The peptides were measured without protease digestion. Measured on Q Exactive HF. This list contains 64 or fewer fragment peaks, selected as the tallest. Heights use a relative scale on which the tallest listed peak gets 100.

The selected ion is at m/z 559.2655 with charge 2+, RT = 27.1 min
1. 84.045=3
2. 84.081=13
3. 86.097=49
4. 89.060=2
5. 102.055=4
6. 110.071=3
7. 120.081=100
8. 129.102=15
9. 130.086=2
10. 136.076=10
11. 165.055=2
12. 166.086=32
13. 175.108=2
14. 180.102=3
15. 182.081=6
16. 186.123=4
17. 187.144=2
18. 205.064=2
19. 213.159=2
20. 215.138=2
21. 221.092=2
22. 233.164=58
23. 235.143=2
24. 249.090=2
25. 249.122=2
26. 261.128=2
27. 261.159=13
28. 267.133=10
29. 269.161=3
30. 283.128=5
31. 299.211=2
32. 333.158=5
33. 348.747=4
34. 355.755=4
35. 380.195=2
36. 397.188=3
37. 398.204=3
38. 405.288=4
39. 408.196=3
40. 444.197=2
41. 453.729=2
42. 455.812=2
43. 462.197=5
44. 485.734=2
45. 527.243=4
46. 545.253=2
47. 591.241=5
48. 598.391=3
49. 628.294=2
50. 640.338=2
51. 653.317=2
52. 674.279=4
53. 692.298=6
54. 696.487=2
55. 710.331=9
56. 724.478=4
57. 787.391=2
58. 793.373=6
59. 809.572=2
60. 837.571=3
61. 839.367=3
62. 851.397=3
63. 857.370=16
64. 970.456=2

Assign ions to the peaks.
{"166.086": "y(1)", "267.133": "y(2)", "653.317": "y(5)", "710.331": "y(6)", "857.370": "y(7)", "970.456": "y(8)", "485.734": "y(8)^2", "261.159": "b(2)", "408.196": "b(3)", "851.397": "b(7)", "249.122": "y(2)-18", "793.373": "y(7)-64", "839.367": "y(7)-18", "453.729": "y(8)-64^2", "787.391": "b(7)-64", "233.164": "a(2)", "380.195": "a(3)", "186.123": "int. GK", "205.064": "int. M(ox)G", "261.128": "int. LM(ox)", "333.158": "int. M(ox)GK", "462.197": "int. M(ox)GKE", "84.045": "Imm-E-18", "84.081": "Imm-K-17", "86.097": "Imm-L/I", "102.055": "Imm-E", "120.081": "Imm-F"}

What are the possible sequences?
FLM(ox)GKEETF (very high)

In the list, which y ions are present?
y1, y2, y5, y6, y7 and y8.

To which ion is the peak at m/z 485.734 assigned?
The signal at m/z 485.734 is annotated y(8)^2: the last 8 residues (LMGKEETF), charge 2+.

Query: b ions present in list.
b2, b3 and b7.